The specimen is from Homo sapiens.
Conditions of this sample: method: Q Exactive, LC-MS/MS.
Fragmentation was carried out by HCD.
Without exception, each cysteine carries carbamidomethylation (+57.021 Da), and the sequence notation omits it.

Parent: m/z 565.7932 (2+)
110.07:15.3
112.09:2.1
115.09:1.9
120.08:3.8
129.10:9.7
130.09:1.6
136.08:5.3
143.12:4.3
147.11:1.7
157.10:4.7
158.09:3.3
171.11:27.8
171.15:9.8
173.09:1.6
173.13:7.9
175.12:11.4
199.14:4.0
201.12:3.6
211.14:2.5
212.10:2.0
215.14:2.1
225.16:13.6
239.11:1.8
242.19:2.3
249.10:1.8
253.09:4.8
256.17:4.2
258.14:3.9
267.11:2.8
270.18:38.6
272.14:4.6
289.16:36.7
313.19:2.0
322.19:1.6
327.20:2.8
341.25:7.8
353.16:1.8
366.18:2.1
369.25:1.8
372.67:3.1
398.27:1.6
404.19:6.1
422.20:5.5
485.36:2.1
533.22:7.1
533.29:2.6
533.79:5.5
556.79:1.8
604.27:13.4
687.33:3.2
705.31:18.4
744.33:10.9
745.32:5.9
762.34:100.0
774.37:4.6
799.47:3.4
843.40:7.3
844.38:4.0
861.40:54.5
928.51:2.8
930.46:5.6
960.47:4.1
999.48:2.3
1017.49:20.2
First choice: IGVVGTAEDNR
Conf.: almost certain, 99%
Mods: none
Monoisotopic mass: 1129.5728 Da
Neutral mass: 1129.572 Da
Residues whose order the peaks leave open: A7-E8
Peak labels:
112.09 R-NH3 immonium
129.10 int(GV-CO)
143.12 a2
157.10 int(GV)
158.09 y1-NH3
171.11 b2
171.15 int(VV-CO)
173.09 int(TA)
175.12 y1
199.14 int(VV)
242.19 a3
256.17 int(GVV)
258.14 int(VGT)
270.18 b3
272.14 y2-NH3
289.16 y2
313.19 int(GVVG)
341.25 a4
353.16 y6++
369.25 b4
372.67 y7-H2O++
404.19 y3
422.20 y8-H2O++
556.79 p-H2O++
604.27 y5
705.31 y6
744.33 y7-H2O
745.32 y7-NH3
762.34 y7
843.40 y8-H2O
844.38 y8-NH3
861.40 y8
960.47 y9
999.48 y10-H2O
1017.49 y10